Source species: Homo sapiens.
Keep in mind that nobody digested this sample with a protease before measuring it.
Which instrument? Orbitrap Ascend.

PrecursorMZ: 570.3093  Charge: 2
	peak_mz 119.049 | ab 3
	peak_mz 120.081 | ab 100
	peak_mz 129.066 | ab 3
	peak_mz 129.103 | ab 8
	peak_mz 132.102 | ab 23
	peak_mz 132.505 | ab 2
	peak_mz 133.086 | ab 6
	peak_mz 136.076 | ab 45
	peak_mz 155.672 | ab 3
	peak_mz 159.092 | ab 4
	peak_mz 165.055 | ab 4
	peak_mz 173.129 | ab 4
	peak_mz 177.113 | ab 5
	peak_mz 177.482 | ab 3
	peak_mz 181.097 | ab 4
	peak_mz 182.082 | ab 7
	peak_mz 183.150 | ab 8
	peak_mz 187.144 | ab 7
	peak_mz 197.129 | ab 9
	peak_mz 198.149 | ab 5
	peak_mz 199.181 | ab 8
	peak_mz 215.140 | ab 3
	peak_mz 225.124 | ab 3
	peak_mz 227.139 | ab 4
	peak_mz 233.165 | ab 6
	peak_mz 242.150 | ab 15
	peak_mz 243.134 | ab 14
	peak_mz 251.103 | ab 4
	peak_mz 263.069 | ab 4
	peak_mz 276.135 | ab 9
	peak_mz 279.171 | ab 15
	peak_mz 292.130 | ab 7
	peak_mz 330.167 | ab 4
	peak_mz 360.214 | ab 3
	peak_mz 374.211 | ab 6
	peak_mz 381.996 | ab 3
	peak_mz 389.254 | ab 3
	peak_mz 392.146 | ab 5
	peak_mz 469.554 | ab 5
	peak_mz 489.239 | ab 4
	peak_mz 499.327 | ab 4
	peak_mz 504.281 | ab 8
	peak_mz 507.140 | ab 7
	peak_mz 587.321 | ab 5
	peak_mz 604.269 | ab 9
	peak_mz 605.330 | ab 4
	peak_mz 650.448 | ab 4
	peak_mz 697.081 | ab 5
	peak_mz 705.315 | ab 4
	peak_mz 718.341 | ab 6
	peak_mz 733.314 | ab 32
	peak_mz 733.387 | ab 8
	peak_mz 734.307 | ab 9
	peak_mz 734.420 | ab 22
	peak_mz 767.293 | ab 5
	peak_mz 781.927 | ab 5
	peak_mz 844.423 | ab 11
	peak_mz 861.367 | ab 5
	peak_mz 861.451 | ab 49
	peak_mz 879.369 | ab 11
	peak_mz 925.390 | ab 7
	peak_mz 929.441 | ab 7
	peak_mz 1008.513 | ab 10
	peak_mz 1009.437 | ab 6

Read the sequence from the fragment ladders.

The precursor is at m/z 570.3093, its charge is 2+, and its neutral mass is 1138.604 Da.

The b series goes from the N-terminus, and its starting value is a proton (1.007):
b? 389.254: +388.247 = a gap, not read here
b? 504.281: +115.027 = D
b? 605.330: +101.049 = T
b? 733.387: +128.057 = Q
b? 861.451: +128.064 = Q
b? 1008.513: +147.062 = F
Remaining mass between the last b ion and MH+ - H2O: 113.09 = L/I

These steps get as far as [388.247 Da]DTQQFL, leaving the gaps open. L stands for leucine or isoleucine, which have the same mass.

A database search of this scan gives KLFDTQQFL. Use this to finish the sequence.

388.247 = KLF (calculated 388.247)
The peptide's calculated mass is 1138.602 Da.

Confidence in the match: 99%
Explained peaks: 132.10: y1, 279.17: y2, 389.25: b3, 504.28: b4, 605.33: b5, 733.39: b6, 861.45: b7, 1008.51: b8, 587.32: b5-H2O, 844.42: b7-NH3, 120.08: immonium F